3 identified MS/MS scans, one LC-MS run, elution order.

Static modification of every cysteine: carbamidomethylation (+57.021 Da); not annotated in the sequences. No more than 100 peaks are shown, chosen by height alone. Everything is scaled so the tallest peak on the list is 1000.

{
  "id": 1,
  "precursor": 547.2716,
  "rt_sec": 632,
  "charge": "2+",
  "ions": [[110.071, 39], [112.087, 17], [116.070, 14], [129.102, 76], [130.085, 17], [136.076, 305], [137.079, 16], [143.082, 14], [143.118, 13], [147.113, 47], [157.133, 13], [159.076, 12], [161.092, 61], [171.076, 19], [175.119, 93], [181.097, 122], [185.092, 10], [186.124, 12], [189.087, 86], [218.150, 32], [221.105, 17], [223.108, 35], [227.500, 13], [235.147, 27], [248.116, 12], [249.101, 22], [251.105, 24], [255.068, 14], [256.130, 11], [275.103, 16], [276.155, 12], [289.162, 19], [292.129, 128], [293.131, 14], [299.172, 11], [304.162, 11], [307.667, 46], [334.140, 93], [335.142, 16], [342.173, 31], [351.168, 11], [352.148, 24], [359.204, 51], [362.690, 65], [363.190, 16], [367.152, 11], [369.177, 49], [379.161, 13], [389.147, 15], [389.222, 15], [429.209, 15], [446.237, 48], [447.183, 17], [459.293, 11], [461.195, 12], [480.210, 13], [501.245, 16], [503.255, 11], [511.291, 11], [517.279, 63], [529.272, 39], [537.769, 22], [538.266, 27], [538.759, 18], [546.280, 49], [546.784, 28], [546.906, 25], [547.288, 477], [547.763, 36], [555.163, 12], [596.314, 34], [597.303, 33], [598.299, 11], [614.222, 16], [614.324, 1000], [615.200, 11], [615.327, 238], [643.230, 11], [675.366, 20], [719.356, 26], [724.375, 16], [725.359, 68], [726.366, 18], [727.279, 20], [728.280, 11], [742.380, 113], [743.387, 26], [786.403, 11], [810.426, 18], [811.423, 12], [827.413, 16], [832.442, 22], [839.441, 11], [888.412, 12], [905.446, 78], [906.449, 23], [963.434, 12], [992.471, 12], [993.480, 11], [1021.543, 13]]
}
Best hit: TSYQPASPSR
Assignment confidence: 90%
Close rivals: nothing close
Chemical formula: C46H72N14O17; Theoretical neutral mass: 1092.5200 Da; Matched intensity: 65%; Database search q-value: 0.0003; Neutral mass: 1092.529 Da
Peak identities: y6+ (614.324) | immonium Y (136.076) | y6+ isotope (615.327) | int(YQ) (292.129) | y7+ (742.380) | b3-H2O+ (334.140) | y1+ (175.119) | b2+ (189.087) | y8+ (905.446) | y7-NH3+ (725.359) | y7-H2O++ (362.690) | y5+ (517.279) | a2+ (161.092) | y3+ (359.204) | y4+ (446.237) | y6++ (307.667) | int(SY-CO) (223.108) | y6-H2O+ (596.314) | y6-NH3+ (597.303) | y3-NH3+ (342.173) | precursor-H2O++ (538.266) | y7+ isotope (743.387) | int(SY) (251.105) | b3+ (352.148) | y8+ isotope (906.449) | b2-H2O+ (171.076) | y7-NH3+ isotope (726.366) | precursor-NH3++ (538.759) | immonium R-NH3 (112.087) | y7-H2O++ isotope (363.190) | y7-H2O+ (724.375) | immonium Y isotope (137.079) | b3-H2O+ isotope (335.142) | y4-NH3+ (429.209) | int(YQ) isotope (293.131) | b4+ (480.210) | int(SYQ) (379.161) | y8-NH3+ (888.412) | y9+ (992.471) | int(AS) (159.076) | int(PAS) (256.130) | y9+ isotope (993.480) | int(SP) (185.092)

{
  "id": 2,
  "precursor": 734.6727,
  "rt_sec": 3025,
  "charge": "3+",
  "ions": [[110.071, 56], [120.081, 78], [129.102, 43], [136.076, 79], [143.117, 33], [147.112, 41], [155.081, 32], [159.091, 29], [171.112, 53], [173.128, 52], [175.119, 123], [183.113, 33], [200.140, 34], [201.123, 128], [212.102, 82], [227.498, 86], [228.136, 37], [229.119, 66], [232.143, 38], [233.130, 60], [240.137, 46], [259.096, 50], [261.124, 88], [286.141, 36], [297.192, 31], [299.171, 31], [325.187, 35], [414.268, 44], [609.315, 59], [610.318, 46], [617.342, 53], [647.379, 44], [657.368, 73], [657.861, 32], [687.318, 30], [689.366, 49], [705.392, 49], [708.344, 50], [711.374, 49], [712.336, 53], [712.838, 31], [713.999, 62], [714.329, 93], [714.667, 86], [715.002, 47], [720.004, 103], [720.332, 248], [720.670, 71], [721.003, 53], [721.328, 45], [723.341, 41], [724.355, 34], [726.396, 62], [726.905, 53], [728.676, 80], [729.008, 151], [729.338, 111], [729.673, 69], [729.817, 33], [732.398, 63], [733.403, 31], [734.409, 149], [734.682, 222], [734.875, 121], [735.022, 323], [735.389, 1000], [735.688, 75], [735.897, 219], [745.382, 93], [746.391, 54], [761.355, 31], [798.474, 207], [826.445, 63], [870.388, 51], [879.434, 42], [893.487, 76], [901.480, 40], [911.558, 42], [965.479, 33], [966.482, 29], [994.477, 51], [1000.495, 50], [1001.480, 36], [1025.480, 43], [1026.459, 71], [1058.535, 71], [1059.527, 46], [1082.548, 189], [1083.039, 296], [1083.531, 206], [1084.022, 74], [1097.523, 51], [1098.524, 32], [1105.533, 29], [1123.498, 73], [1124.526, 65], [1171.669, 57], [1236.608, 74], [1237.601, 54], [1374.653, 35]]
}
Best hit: LSGAQADWHIEDGDSIQFGR
Assignment confidence: 90%
Close rivals: nothing close
Chemical formula: C95H140N28O33; Theoretical neutral mass: 2201.0138 Da; Matched intensity: 23%; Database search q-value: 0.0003; Source protein: Persulfide dioxygenase ETHE1, mitochondrial (ETHE1, Q3T094); Neutral mass: 2200.996 Da
Peak identities: precursor+++ isotope (735.022) | precursor+++ (734.682) | precursor-NH3+++ (729.008) | b2+ (201.123) | y1+ (175.119) | precursor-NH3+++ isotope (729.338) | precursor-H2O+++ (728.676) | immonium F (120.081) | y11+ (1236.608) | y10+ (1123.498) | precursor-NH3+++ 2nd isotope (729.673) | immonium H (110.071) | y11+ isotope (1237.601) | a2+ (173.128) | y9+ (994.477) | y6-H2O+ (689.366) | b3-H2O+ (240.137) | y8+ (879.434) | y2+ (232.143) | b2-H2O+ (183.113) | y12++ (687.318) | immonium W (159.091)

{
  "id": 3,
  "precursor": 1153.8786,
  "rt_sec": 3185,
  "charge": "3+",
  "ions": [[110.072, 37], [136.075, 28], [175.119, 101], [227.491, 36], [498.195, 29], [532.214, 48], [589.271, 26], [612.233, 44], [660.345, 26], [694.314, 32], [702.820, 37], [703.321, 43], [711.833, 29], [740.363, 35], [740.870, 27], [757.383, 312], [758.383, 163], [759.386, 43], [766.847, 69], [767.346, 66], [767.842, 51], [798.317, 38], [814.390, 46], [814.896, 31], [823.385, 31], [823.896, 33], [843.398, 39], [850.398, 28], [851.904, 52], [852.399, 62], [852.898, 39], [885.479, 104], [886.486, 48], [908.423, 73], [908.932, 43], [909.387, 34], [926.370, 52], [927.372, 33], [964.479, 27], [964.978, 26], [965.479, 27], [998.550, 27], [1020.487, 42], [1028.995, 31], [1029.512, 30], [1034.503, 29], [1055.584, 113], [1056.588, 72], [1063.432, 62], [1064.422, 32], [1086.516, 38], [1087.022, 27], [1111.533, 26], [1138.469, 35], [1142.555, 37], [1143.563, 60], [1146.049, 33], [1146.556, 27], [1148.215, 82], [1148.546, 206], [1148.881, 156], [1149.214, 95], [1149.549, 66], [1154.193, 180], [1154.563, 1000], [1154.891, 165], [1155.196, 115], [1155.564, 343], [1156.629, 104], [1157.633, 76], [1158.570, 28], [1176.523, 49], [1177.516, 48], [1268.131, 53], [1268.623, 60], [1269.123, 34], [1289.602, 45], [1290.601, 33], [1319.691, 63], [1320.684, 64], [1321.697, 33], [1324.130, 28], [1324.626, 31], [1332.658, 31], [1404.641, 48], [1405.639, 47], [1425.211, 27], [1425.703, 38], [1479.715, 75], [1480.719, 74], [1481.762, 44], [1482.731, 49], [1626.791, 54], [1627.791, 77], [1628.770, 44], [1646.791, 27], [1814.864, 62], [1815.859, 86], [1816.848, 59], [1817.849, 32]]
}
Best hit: EGSSHNWQHIIDQIGMFCYTGLKPEQVER
Assignment confidence: 99%
Close rivals: nothing close
Chemical formula: C151H227N43O47S2; Theoretical neutral mass: 3458.6136 Da; Matched intensity: 58%; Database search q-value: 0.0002; Source protein: Aspartate aminotransferase, mitochondrial (GOT2, P12344); Neutral mass: 3458.614 Da
Peak identities: y6+ (757.383) | precursor-NH3+++ isotope (1148.546) | y6+ isotope (758.383) | precursor-NH3+++ 2nd isotope (1148.881) | y9+ (1055.584) | y7+ (885.479) | y10+ (1156.629) | y1+ (175.119) | precursor-NH3+++ 3rd isotope (1149.214) | b16-H2O+ (1815.859) | precursor-NH3+++ (1148.215) | b14-H2O+ (1627.791) | y10+ isotope (1157.633) | y12+ (1479.715) | y12+ isotope (1480.719) | b16-H2O++ (908.423) | y9+ isotope (1056.588) | b13++ (766.847) | b13++ isotope (767.346) | y11+ isotope (1320.684) | y11+ (1319.691) | b15++ isotope (852.399) | y15+ (1814.864) | b9+ (1063.432) | b16-H2O+ isotope (1816.848) | y13+ (1626.791) | b8+ (926.370) | b15++ (851.904) | b13++ 2nd isotope (767.842) | b10+ (1176.523) | b9++ (532.214) | y7+ isotope (886.486) | b10+ isotope (1177.516) | b12+ (1404.641) | b12+ isotope (1405.639) | b14-H2O++ (814.390) | b11+ (1289.602) | b6+ (612.233) | b14-NH3+ (1628.770) | b12++ isotope (703.321) | y6+ 2nd isotope (759.386) | b16-H2O++ isotope (908.932) | b15++ 2nd isotope (852.898) | b15-NH3++ (843.398) | b7+ (798.317) | y19++ (1142.555) | immonium H (110.072) | b12++ (702.820) | y12++ (740.363) | b8+ isotope (927.372) | b11+ isotope (1290.601) | y11+ 2nd isotope (1321.697) | b12-NH3++ (694.314) | b16-H2O+ 2nd isotope (1817.849) | b14++ (823.385) | b14-H2O++ isotope (814.896) | b5+ (498.195) | immonium Y (136.075) | y16++ (964.479) | y16++ 2nd isotope (965.479) | y8+ (998.550) | y12++ isotope (740.870) | y11++ (660.345) | y16++ isotope (964.978)

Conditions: The biological material was derived from Bos taurus. The study follows how the rumen epithelium of dairy calves changes in protein make-up from birth to after weaning. Male Holstein calves were sampled at day 0, 30, 60 and 90 of age, five per age. Their rumen epithelium was profiled by label-free shotgun proteomics. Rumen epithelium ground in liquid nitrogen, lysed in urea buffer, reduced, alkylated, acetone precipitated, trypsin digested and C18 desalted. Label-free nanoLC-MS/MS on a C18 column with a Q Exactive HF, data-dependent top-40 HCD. Experimental condition: strain: Holstein; material: rumen epithelium. The protease used was trypsin. Acquisition details: instrument Q Exactive HF, fragmentation HCD.